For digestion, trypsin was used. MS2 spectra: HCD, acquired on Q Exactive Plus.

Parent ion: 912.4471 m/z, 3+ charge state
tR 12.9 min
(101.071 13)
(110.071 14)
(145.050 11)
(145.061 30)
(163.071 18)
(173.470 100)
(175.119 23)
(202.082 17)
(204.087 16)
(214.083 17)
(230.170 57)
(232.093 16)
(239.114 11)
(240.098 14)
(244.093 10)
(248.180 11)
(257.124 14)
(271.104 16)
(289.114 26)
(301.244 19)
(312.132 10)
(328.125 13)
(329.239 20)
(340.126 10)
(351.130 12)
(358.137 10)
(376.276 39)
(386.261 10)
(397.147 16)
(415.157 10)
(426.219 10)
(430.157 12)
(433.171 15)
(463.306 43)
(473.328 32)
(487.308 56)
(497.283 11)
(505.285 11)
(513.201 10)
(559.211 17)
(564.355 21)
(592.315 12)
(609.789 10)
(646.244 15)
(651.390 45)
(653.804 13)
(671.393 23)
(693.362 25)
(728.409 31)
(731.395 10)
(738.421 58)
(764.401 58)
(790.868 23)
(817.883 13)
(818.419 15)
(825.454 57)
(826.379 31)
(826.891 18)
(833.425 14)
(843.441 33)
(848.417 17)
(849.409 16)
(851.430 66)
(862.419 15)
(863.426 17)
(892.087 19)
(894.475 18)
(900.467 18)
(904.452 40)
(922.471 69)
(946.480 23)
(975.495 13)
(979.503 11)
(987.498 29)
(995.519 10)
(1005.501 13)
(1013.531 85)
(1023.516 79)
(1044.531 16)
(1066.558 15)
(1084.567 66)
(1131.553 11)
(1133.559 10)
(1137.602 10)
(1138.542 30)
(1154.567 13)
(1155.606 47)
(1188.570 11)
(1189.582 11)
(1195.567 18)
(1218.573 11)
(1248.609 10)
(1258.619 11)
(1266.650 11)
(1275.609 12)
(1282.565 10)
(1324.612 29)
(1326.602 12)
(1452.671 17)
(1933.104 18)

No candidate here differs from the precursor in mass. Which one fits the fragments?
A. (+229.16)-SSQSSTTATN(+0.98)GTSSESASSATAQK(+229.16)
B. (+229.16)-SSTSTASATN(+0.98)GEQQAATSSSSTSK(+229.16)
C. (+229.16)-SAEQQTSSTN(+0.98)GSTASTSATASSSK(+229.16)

The answer is (+229.16)-SSTSTASATN(+0.98)GEQQAATSSSSTSK(+229.16), option B. Ion matches (b and y): 3 for A, 20 for B and 3 for C.

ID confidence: almost certain, 99%
Explained peaks:
immonium Q	101.071
whole tag	230.170
internal-QQ	257.124
y1	376.276
internal-N(+0.98)GEQ	430.157
y2	463.306
b3	505.285
y3	564.355
b4	592.315
y4	651.390
b5	693.362
y5	738.421
b6	764.401
y6	825.454
b7-H2O	833.425
b7	851.430
y7-H2O	894.475
b8-H2O	904.452
b8	922.471
y8-H2O	995.519
b9-H2O	1005.501
y8	1013.531
b9	1023.516
y9-H2O	1066.558
y9	1084.567
y10-H2O	1137.602
b10	1138.542
y10	1155.606
b11	1195.567
y11-NH3	1266.650
b12	1324.612
b13	1452.671